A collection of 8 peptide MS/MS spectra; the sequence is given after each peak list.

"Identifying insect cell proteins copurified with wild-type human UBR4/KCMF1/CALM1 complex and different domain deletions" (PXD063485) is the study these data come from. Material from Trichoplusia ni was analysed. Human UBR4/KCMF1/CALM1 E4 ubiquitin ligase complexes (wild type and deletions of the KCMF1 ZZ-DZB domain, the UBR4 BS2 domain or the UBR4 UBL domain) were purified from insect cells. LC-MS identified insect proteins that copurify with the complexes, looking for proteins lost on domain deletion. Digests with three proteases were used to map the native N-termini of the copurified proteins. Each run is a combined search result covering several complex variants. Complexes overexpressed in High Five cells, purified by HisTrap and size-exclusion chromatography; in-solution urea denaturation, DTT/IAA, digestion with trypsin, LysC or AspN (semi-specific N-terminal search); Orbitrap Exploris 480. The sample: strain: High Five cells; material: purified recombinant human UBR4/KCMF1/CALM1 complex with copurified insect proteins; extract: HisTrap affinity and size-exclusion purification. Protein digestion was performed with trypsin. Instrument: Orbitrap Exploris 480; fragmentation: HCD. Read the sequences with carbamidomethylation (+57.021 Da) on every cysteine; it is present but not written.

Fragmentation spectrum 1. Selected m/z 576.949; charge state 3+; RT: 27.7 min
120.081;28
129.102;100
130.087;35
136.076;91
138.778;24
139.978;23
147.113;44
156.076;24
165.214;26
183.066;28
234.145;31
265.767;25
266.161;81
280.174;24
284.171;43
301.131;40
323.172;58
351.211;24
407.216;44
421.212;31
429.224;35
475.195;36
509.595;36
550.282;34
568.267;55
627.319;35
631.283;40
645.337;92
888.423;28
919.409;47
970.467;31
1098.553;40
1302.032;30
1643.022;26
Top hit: SDYHKPIENPTYHK - fairly confident, 90%
Modifications: none; Calculated monoisotopic mass: 1727.8267 Da
Peak assignments:
- 147.113: y1
- 284.171: y2
- 645.337: y5
- 323.172: y5^2+
- 888.423: y7
- 1098.553: y9
- 509.595: y12^3+
- 631.283: b5
- 421.212: b7^2+
- 970.467: b8
- 129.102: y1-18
- 130.087: y1-17
- 266.161: y2-18
- 429.224: y3-18
- 627.319: y5-18
- 301.131: int(YH)
- 136.076: immonium Y

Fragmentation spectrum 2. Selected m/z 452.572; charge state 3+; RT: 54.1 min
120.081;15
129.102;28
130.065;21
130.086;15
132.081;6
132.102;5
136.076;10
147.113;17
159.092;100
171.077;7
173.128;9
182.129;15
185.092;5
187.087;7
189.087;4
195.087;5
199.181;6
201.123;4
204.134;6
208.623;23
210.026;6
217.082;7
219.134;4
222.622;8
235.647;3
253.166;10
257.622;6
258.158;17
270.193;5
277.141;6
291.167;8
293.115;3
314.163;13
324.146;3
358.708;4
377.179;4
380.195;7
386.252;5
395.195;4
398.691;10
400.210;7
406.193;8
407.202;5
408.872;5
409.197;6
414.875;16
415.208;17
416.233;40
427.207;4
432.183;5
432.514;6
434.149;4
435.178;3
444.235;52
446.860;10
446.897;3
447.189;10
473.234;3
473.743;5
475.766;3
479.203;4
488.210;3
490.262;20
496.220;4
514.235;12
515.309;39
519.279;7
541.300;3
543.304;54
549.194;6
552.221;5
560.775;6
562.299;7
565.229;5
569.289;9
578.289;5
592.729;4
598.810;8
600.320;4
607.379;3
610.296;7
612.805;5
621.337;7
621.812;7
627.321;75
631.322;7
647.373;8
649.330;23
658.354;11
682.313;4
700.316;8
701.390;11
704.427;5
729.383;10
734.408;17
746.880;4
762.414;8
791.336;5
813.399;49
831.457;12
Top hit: RTWVWHRDSL - confident, 99%
Modifications: none; Calculated monoisotopic mass: 1354.6895 Da
Peak assignments:
- 132.102: y1
- 219.134: y2
- 490.262: y4
- 627.321: y5
- 314.163: y5^2+
- 813.399: y6
- 407.202: y6^2+
- 258.158: b2
- 444.235: b3
- 222.622: b3^2+
- 543.304: b4
- 729.383: b5
- 569.289: b8^2+
- 612.805: b9^2+
- 201.123: y2-18
- 473.234: y4-17
- 610.296: y5-17
- 398.691: y6-17^2+
- 427.207: b3-17
- 560.775: b8-17^2+
- 515.309: a4
- 701.390: a5
- 446.897: precursor-17^3+
- 324.146: int(WH)
- 409.197: int(HRD)
- 159.092: immonium W

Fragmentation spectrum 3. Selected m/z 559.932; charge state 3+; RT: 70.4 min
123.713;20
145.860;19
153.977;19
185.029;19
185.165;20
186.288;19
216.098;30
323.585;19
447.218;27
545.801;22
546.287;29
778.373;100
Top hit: TNPWSNTVTMVNGEK - fairly confident, 90%
Modifications: none; Calculated monoisotopic mass: 1676.7828 Da
Peak assignments:
- 447.218: y4
- 546.287: y5
- 778.373: y7
- 216.098: b2

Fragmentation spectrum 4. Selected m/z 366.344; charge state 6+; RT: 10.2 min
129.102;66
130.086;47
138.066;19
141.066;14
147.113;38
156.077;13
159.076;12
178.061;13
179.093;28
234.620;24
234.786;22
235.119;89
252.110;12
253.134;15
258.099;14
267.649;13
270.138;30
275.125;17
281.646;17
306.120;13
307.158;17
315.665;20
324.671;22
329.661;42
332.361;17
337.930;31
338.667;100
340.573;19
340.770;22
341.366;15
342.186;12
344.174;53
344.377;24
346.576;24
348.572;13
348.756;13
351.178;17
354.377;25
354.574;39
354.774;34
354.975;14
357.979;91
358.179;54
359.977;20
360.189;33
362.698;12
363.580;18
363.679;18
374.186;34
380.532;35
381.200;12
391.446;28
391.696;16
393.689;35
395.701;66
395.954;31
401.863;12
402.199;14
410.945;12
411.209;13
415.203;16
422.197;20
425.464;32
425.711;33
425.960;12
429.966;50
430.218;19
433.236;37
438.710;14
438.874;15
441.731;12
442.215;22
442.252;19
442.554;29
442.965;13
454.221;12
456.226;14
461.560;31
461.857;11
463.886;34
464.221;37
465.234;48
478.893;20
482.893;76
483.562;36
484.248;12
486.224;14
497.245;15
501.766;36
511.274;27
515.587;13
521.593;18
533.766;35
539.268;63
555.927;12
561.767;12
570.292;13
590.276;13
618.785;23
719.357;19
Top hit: HPGGRGNAGGEHHHRINM(ox)DK - fairly confident, 95%
Modifications: oxidation on M18; Calculated monoisotopic mass: 2192.0154 Da
Peak assignments:
- 147.113: y1
- 465.234: y7^2+
- 533.766: y8^2+
- 401.863: y9^3+
- 463.886: y11^3+
- 482.893: y12^3+
- 235.119: b2
- 253.134: b5^2+
- 281.646: b6^2+
- 338.667: b7^2+
- 374.186: b8^2+
- 422.197: b13^3+
- 129.102: y1-18
- 130.086: y1-17
- 433.236: y7-64^2+
- 456.226: y7-18^2+
- 501.766: y8-64^2+
- 329.661: b7-18^2+
- 393.689: b9-18^2+
- 539.268: int(PGGRGN)
- 402.199: y9^3+ iso1
- 464.221: y11^3+ iso1

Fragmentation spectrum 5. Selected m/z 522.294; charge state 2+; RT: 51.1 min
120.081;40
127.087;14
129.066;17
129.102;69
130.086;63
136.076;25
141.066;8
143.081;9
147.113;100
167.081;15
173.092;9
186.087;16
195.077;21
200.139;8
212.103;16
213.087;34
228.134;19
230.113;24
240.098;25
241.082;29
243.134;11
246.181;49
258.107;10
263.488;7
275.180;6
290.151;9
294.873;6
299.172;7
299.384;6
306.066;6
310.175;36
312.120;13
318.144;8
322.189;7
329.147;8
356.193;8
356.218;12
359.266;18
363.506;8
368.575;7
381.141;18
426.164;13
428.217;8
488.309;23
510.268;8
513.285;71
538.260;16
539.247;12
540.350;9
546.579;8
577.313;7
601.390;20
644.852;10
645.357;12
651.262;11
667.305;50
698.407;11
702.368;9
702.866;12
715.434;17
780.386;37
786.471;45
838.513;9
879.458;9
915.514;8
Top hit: QEANLELVK - fairly confident, 90%
Modifications: none; Calculated monoisotopic mass: 1042.5659 Da
Peak assignments:
- 147.113: y1
- 246.181: y2
- 359.266: y3
- 488.309: y4
- 601.390: y5
- 715.434: y6
- 786.471: y7
- 915.514: y8
- 258.107: b2
- 329.147: b3
- 129.102: y1-18
- 130.086: y1-17
- 698.407: y6-17
- 240.098: b2-18
- 241.082: b2-17
- 312.120: b3-17
- 426.164: b4-17
- 538.260: b5-18
- 539.247: b5-17
- 667.305: b6-18
- 780.386: b7-18
- 879.458: b8-18
- 230.113: a2
- 513.285: precursor-18^2+
- 186.087: int(AN)
- 200.139: int(NL-28)
- 228.134: int(NL)
- 243.134: int(LE)
- 299.172: int(ANL)
- 356.218: int(LEL)

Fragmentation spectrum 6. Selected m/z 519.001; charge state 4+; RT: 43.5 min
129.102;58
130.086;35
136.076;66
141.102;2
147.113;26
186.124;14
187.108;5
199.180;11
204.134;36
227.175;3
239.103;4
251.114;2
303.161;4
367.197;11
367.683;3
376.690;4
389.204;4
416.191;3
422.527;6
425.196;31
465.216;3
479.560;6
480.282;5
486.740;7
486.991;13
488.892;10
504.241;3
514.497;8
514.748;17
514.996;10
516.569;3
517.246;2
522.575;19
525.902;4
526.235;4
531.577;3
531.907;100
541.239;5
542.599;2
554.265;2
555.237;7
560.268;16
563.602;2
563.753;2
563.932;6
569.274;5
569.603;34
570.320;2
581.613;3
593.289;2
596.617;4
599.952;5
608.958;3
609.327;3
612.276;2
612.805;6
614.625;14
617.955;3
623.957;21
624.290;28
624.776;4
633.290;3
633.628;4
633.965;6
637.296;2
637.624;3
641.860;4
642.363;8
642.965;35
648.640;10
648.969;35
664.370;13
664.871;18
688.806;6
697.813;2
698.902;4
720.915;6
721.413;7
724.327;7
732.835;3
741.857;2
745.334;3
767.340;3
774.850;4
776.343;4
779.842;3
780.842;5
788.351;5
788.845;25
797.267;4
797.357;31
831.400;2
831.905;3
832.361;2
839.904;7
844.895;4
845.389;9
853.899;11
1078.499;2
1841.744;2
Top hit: ERYREDMERQAEIYGK - confident, 99%
Modifications: none; Calculated monoisotopic mass: 2071.9745 Da
Peak assignments:
- 147.113: y1
- 204.134: y2
- 367.197: y3
- 480.282: y4
- 609.327: y5
- 612.805: y10^2+
- 596.617: y14^3+
- 486.740: y15^4+
- 303.161: b4^2+
- 367.683: b5^2+
- 425.196: b6^2+
- 555.237: b8^2+
- 633.290: b9^2+
- 422.527: b9^3+
- 465.216: b10^3+
- 732.835: b11^2+
- 488.892: b11^3+
- 797.357: b12^2+
- 531.907: b12^3+
- 853.899: b13^2+
- 569.603: b13^3+
- 623.957: b14^3+
- 642.965: b15^3+
- 129.102: y1-18
- 130.086: y1-17
- 186.124: y2-18
- 187.108: y2-17
- 832.361: b6-17
- 416.191: b6-18^2+
- 624.776: b9-17^2+
- 688.806: b10-17^2+
- 724.327: b11-17^2+
- 788.351: b12-18^2+
- 788.845: b12-17^2+
- 844.895: b13-18^2+
- 845.389: b13-17^2+
- 514.497: precursor-18^4+
- 514.748: precursor-17^4+
- 136.076: immonium Y
- 486.991: y15^4+ iso1
- 514.996: precursor-17^4+ iso1
- 624.290: b14^3+ iso1

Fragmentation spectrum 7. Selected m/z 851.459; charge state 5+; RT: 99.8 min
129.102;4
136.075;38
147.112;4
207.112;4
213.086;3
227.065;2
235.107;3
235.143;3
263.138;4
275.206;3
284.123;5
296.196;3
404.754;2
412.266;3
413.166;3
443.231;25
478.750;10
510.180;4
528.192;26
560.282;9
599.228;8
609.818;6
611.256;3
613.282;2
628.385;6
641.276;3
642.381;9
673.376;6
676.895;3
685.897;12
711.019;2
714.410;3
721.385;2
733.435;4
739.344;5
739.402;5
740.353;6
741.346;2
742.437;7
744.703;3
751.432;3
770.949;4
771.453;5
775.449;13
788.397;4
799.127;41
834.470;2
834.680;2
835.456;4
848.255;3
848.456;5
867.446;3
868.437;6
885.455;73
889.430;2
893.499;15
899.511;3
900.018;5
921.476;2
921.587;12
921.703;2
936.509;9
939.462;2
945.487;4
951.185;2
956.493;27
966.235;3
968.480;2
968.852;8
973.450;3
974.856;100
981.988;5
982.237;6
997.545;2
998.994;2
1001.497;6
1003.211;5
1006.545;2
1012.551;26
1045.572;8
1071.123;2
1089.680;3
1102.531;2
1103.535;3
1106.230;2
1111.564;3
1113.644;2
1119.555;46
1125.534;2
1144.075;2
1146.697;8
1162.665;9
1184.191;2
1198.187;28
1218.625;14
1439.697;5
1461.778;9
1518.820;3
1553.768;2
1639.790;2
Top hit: GLGLRITPLPAGHSLGGTVWRIAAPGEEDIVYAPDFNHKK - confident, 99%
Modifications: none; Calculated monoisotopic mass: 4252.2545 Da
Peak assignments:
- 147.112: y1
- 275.206: y2
- 412.266: y3
- 673.376: y5
- 788.397: y6
- 885.455: y7
- 443.231: y7^2+
- 956.493: y8
- 478.750: y8^2+
- 1119.555: y9
- 560.282: y9^2+
- 1218.625: y10
- 609.818: y10^2+
- 1111.564: y31^3+
- 404.754: b8^2+
- 921.587: b9
- 1089.680: b11
- 1146.697: b12
- 642.381: b13^2+
- 685.897: b14^2+
- 742.437: b15^2+
- 770.949: b16^2+
- 899.511: b19^2+
- 1162.665: b23^2+
- 775.449: b23^3+
- 1198.187: b24^2+
- 799.127: b24^3+
- 893.499: b27^3+
- 936.509: b28^3+
- 1461.778: b29^2+
- 974.856: b29^3+
- 1012.551: b30^3+
- 1045.572: b31^3+
- 129.102: y1-18
- 867.446: y7-18
- 868.437: y7-17
- 939.462: y8-17
- 1102.531: y9-17
- 676.895: b14-18^2+
- 733.435: b15-18^2+
- 207.112: int(YA-28)
- 213.086: int(PD)
- 235.107: int(YA)
- 235.143: int(VY-28)
- 263.138: int(VY)
- 284.123: int(PGE)
- 413.166: int(PGEE)
- 528.192: int(PGEED)
- 611.256: int(PDFNH)
- 641.276: int(PGEEDI)
- 136.075: immonium Y
- 771.453: b16^2+ iso1
- 900.018: b19^2+ iso1
- 1103.535: y9-17 iso1

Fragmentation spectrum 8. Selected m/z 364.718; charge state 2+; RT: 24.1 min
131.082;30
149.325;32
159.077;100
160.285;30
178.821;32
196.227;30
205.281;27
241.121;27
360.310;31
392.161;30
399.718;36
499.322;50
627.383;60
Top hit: TGAPVGVK - fairly confident, 90%
Modifications: none; Calculated monoisotopic mass: 727.4228 Da
Peak assignments:
- 499.322: y5
- 627.383: y7
- 159.077: b2
- 131.082: a2